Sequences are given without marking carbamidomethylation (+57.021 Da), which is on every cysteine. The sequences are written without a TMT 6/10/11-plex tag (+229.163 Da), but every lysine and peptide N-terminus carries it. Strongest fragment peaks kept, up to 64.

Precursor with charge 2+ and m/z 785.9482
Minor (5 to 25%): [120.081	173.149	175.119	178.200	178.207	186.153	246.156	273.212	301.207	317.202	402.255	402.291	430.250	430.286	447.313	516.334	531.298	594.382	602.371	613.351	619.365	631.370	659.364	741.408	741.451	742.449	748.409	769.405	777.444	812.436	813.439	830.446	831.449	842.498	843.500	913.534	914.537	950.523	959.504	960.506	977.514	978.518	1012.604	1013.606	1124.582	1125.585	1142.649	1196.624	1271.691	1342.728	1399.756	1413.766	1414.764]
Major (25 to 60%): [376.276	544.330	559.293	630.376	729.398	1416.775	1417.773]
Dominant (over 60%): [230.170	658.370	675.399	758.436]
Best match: AEEVATFFAK
Confidence: almost certain
Modified residues: only the fixed ones | Monoisotopic mass: 1569.8808 Da | Matched intensity: 39% | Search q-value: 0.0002 | Precursor neutral mass: 1569.882 Da | Residues whose order the peaks leave open: none
Interpreted peaks: y1 = 376.276, y2 = 447.313, y3 = 594.382, y4 = 741.451, y5 = 842.498, y6 = 913.534, y7 = 1012.604, b1 = 301.207, b2 = 430.250, b3 = 559.293, b5 = 729.398, b6 = 830.446, b7 = 977.514, b8 = 1124.582, y2-NH3 = 430.286, b6-H2O = 812.436, b7-H2O = 959.504, a1 = 273.212, a2 = 402.255, a3 = 531.298, imm. F = 120.081, cleaved tag = 230.170, b6 M+1 = 831.449

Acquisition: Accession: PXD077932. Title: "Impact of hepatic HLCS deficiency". Material from Mus musculus was analysed. The sample: run type: fraction series; material: liver; genotype: Hlcs floxed; time: 24 h fasted; tmt mix: eGFP-injected control and iCre-injected Hlcs liver knockout; fraction: 10. Cleavage enzyme: trypsin. Acquisition: HCD on Orbitrap Fusion Lumos.